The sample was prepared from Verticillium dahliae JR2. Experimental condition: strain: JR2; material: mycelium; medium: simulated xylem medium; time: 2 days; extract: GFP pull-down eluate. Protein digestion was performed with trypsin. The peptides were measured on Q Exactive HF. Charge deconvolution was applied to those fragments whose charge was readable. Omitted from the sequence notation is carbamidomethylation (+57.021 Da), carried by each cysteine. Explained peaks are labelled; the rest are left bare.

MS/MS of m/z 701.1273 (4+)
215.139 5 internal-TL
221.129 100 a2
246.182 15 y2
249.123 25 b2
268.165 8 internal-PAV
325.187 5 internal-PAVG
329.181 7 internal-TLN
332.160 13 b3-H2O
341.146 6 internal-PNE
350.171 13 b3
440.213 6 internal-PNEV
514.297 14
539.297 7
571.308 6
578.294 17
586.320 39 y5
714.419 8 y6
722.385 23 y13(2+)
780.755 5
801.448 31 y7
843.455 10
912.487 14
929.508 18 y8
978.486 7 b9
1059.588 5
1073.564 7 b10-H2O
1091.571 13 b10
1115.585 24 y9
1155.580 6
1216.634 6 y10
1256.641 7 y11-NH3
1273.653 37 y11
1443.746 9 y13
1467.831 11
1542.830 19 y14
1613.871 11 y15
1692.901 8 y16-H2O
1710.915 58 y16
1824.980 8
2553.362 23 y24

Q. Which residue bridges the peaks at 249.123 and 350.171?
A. The two peaks differ by 101.048; this matches threonine (T), residue mass 101.048.

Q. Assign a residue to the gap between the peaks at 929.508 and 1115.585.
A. The separation is 186.077, consistent with tryptophan (W) at residue mass 186.079.

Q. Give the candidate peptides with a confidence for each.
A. TFTLNTGDKLPAVGLGTWQSKPNEVK
Chance of being right: 99%

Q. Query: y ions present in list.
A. y2, y5, y6, y7, y8, y9, y10, y11, y13, y14, y15, y16 and y24.

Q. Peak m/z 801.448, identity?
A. The m/z 801.448 peak is y7, meaning the last 7 residues (SKPNEVK), charge 1+.

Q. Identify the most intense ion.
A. The ion a2 gives the peak at m/z 221.129; it corresponds to the first 2 residues (TF), charge 1+, minus CO.